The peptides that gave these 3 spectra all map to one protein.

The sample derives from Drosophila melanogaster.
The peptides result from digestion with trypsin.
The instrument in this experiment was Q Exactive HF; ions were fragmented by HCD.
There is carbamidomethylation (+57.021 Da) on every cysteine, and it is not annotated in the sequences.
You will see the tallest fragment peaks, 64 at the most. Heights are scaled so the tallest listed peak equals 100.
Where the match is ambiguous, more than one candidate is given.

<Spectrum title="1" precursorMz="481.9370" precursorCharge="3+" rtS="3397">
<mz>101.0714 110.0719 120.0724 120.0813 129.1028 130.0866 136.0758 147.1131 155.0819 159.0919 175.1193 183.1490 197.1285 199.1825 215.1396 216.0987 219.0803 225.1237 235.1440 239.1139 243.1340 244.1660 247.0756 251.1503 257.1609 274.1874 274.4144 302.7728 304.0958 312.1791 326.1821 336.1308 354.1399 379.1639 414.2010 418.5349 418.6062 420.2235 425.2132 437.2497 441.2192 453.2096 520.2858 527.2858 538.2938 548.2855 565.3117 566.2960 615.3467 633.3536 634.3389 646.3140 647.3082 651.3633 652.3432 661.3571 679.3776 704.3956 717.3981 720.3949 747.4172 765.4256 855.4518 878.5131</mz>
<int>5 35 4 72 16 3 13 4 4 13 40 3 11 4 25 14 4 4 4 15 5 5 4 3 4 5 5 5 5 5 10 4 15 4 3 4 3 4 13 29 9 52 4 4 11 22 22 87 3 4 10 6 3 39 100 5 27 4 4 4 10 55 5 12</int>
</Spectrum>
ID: HTDVLILSQYVR [secure, 99%]
Ion assignments: y1 = 175.1193; y2 = 274.1874; y3 = 437.2497; y4 = 565.3117; y5 = 652.3432; y6 = 765.4256; y7 = 878.5131; b2 = 239.1139; b3 = 354.1399; b4 = 453.2096; b5 = 566.2960; b6 = 679.3776; y2-NH3 = 257.1609; y3-NH3 = 420.2235; y5-H2O = 634.3389; y6-H2O = 747.4172; b3-H2O = 336.1308; b5-H2O = 548.2855; a4 = 425.2132; int SQ = 216.0987; int SQY = 379.1639; imm. Q = 101.0714; imm. H = 110.0719; imm. Y = 136.0758

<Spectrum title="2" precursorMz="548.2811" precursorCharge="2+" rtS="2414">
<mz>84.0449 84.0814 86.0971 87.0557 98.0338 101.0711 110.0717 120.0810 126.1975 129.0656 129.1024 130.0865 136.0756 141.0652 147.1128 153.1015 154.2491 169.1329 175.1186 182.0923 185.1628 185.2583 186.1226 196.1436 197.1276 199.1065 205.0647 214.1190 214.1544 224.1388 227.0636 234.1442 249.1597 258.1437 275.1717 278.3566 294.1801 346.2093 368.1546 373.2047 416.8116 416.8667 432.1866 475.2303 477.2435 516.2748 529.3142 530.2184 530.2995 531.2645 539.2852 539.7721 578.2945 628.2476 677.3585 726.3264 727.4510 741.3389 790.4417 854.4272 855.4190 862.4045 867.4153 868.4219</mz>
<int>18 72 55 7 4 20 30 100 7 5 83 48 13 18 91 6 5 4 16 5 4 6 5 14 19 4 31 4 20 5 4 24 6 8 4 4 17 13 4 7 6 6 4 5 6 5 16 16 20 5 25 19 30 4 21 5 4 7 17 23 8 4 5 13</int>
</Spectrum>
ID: M(ox)GTLVTMAQK [secure, 99%]
Ion assignments: y1 = 147.1128; y2 = 275.1717; y3 = 346.2093; y4 = 477.2435; y5 = 578.2945; y6 = 677.3585; y7 = 790.4417; b2 = 205.0647; y1-H2O = 129.1024; y1-NH3 = 130.0865; y2-NH3 = 258.1437; b2-CH4SO = 141.0652; p-H2O++ = 539.2852; p-NH3++ = 539.7721; imm. Q-NH3 = 84.0449; imm. K-NH3 = 84.0814; imm. L/I = 86.0971; imm. Q = 101.0711

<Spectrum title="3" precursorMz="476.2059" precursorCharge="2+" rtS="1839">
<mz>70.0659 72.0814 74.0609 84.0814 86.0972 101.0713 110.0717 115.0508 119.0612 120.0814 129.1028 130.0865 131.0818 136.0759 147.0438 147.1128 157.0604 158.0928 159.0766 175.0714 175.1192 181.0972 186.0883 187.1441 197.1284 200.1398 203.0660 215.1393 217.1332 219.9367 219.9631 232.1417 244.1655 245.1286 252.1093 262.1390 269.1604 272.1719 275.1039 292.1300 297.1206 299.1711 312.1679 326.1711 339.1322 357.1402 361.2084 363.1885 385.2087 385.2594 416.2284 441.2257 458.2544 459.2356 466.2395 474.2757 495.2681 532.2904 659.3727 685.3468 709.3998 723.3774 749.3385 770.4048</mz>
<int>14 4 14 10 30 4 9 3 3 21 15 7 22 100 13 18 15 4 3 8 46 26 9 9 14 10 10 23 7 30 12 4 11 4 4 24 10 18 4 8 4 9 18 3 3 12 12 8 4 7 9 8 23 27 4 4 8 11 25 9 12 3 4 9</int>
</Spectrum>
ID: SDGCM(ox)LPR [secure, 99%]
Ion assignments: y1 = 175.1192; y2 = 272.1719; y3 = 385.2594; y4 = 532.2904; y6 = 749.3385; b2 = 203.0660; y1-NH3 = 158.0928; y6-CH4SO = 685.3468; a2 = 175.0714; imm. P = 70.0659; imm. L/I = 86.0972

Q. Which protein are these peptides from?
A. Large ribosomal subunit protein mL66 (mRpS18A, Q8IGA1).

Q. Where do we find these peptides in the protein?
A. HTDVLILSQYVR (78-89), SDGCMLPR (90-97), MGTLVTMAQK (110-119).

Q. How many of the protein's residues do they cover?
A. Of 155 residues, they cover 30 (19%).